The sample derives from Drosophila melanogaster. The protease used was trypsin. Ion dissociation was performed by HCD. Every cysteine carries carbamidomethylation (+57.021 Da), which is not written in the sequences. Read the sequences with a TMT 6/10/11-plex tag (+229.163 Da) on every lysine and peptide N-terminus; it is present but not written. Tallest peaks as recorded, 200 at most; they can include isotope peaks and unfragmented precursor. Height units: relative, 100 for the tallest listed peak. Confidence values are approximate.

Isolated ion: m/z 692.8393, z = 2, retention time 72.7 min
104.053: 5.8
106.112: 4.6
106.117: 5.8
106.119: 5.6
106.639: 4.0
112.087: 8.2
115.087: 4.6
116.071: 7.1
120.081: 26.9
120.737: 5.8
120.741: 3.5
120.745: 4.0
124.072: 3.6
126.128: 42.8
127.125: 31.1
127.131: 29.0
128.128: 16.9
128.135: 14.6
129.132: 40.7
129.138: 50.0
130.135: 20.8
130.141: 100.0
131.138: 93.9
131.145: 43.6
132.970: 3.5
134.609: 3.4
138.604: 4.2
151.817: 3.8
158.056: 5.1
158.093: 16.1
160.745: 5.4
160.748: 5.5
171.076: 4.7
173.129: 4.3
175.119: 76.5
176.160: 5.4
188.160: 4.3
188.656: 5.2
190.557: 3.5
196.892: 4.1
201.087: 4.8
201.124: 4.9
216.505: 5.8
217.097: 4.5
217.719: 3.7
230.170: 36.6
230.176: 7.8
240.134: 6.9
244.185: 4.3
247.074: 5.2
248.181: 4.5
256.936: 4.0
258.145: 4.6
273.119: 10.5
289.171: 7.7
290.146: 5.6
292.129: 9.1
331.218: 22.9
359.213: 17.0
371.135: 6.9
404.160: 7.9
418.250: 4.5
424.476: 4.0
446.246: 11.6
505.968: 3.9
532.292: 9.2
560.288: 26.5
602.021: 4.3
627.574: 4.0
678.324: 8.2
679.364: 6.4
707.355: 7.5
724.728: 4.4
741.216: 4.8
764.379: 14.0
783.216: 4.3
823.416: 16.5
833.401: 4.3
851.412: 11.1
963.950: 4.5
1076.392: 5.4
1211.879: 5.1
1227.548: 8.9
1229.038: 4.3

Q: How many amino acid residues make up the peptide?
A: Number of residues: 10.

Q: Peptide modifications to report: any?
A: No, none.

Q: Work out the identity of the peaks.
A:
* 175.119 = y1
* 290.146 = y2
* 678.324 = y6
* 359.213 = b1
* 446.246 = b2
* 560.288 = b3
* 707.355 = b4
* 764.379 = b5
* 851.412 = b6
* 158.093 = y1-NH3
* 273.119 = y2-NH3
* 404.160 = y3-NH3
* 833.401 = b6-H2O
* 331.218 = a1
* 418.250 = a2
* 532.292 = a3
* 679.364 = a4
* 823.416 = a6
* 173.129 = internal-SL-CO
* 201.124 = internal-SL
* 240.134 = internal-GSL-H2O
* 247.074 = internal-MD
* 258.145 = internal-GSL
* 292.129 = internal-FGS
* 104.053 = M immonium
* 112.087 = R-NH3 immonium
* 120.081 = F immonium
* 230.170 = tag ion
* 126.128 = tag reporter
* 127.125 = tag reporter
* 127.131 = tag reporter
* 128.128 = tag reporter
* 128.135 = tag reporter
* 129.132 = tag reporter
* 129.138 = tag reporter
* 130.135 = tag reporter
* 130.141 = tag reporter
* 131.138 = tag reporter
* 131.145 = tag reporter

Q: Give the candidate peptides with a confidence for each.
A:
  ESNFGSLMDR - very strong

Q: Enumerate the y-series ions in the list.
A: y1, y2 and y6.

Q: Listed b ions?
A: b1, b2, b3, b4, b5 and b6.

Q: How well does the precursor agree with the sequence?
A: m/z calculated: 692.8401. Resulting error: -1.1 ppm.

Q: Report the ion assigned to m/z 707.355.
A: m/z 707.355 is b4: the first 4 residues (ESNF), charge 1+.